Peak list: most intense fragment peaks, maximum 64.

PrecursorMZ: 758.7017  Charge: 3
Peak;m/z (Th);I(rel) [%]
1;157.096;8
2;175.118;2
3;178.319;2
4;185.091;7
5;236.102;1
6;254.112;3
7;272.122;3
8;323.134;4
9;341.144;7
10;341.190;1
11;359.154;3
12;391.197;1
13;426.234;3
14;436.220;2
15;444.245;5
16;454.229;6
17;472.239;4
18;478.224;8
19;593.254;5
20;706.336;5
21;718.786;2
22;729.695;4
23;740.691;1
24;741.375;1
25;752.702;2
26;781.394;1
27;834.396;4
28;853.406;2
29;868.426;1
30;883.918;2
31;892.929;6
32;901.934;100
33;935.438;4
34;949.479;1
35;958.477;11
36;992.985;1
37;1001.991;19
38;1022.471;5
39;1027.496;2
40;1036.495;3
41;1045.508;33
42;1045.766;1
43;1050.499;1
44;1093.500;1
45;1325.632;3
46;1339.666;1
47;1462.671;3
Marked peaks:
y1+: 175.118
y3+: 391.197
y4+: 478.224
y5+: 593.254
y6+: 706.336
y7+: 834.396
y8+: 935.438
y9+: 1022.471
y10+: 1093.500
y14+: 1462.671
y16++: 853.406
y17++: 901.934
y18++: 958.477
y19++: 1001.991
y20++: 1045.508
y21+++: 729.695
b2+: 185.091
b3+: 272.122
b4+: 359.154
b5+: 472.239
b14+: 1339.666
b21++: 1050.499
y17-H2O++: 892.929
y18-H2O++: 949.479
y19-H2O++: 992.985
y20-H2O++: 1036.495
b3-H2O+: 254.112
b4-H2O+: 341.144
b5-H2O+: 454.229
a2+: 157.096
a5+: 444.245
precursor-H2O+++: 752.702
internal-PSR: 341.190
Call: SPSSLPSRPASNASTQIDSSER
Match confidence: low, 60%
Next best: SPSSLPSRPASNASTQLDSSER - very low, 35%
Measured neutral mass: 2273.083 Da

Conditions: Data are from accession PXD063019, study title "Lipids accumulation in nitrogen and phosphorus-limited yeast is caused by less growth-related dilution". Species listed for the study: Yarrowia lipolytica and Rhodotorula toruloides. Sample details: strain: IFO0880; material: cells; method: label-free data-dependent acquisition, Orbitrap Fusion Lumos. The digestion used trypsin. Fragmentation used: HCD.